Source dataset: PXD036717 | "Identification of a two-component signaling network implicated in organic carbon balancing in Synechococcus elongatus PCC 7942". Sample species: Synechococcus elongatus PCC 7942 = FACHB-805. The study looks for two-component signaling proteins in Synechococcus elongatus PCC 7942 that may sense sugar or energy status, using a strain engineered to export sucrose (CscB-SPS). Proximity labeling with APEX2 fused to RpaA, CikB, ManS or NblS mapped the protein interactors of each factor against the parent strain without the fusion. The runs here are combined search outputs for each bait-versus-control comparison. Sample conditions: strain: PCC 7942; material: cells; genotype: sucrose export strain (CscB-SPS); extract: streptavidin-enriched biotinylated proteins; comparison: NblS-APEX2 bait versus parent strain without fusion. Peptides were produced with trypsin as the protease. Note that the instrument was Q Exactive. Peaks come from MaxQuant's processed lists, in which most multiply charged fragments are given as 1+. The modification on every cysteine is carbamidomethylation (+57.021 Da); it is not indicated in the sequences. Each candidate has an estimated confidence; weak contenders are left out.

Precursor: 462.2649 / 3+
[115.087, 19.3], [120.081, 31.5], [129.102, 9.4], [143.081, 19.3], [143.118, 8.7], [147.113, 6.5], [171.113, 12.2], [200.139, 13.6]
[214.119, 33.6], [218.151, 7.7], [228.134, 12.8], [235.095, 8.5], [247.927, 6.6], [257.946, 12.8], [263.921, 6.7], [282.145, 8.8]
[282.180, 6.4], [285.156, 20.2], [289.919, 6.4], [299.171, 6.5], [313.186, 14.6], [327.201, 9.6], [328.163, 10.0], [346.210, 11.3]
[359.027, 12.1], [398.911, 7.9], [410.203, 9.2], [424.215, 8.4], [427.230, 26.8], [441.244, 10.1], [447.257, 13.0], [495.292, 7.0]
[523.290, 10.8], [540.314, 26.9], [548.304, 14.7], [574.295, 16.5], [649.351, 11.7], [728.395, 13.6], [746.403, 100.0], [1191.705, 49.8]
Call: AAAVNIVPTTTGAAK
Reliability: 0.99
Chemical formula: C60H105N17O20
Ion assignments: 746.403 -> y8 | 214.119 -> b3 | 540.314 -> b6 | 427.230 -> b5 | 285.156 -> internal-AVN | 143.081 -> b2 | 115.087 -> a2 | 548.304 -> y6 | 313.186 -> b4 | 728.395 -> y8-H2O | 200.139 -> y2-H2O | 447.257 -> y5 | 228.134 -> internal-NI | 171.113 -> internal-AV | 649.351 -> y7 | 346.210 -> y4 | 523.290 -> b6-NH3 | 327.201 -> internal-VNI | 129.102 -> y1-H2O | 410.203 -> b5-NH3 | 143.118 -> internal-AV-CO | 218.151 -> y2 | 147.113 -> y1